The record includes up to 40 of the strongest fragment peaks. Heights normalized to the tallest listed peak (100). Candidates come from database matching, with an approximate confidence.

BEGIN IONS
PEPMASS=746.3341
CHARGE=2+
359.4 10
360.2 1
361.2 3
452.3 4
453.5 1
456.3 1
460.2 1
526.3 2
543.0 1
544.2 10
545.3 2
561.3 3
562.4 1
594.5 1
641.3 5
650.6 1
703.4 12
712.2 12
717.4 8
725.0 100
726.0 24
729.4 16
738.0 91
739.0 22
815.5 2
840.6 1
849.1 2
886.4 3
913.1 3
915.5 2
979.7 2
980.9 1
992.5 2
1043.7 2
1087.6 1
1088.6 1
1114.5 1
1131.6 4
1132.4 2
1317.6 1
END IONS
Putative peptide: [+43.0058]-GC[+57.0215]QAEADRAEVSR
Certainty: fairly high, 85%
PTMs: carbamylation on the N-terminus and carbamidomethylation on C2 | Elemental formula: C56H94N22O24S | Monoisotopic mass: 1490.6532 Da | Bond coverage: 3 of 12 | Source protein: RRP12-like protein (RRP12, Q5JTH9) | Taxon: Homo sapiens | Measured neutral mass: 1490.654 Da
Ion assignments:
y6++	359.4
y8++	452.3
y5-NH3	544.2
y5-NH3 iso1	545.3
y6	717.4
y8-NH3	886.4
b10	1131.6
b10 iso1	1132.4

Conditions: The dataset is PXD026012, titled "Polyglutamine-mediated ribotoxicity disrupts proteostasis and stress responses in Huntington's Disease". Species in the dataset: Homo sapiens and Mus musculus. Sample conditions: method: CID, ion trap MS/MS peak list (MaxQuant). The digesting enzyme was trypsin. Fragment m/z values are accurate only to about 0.5.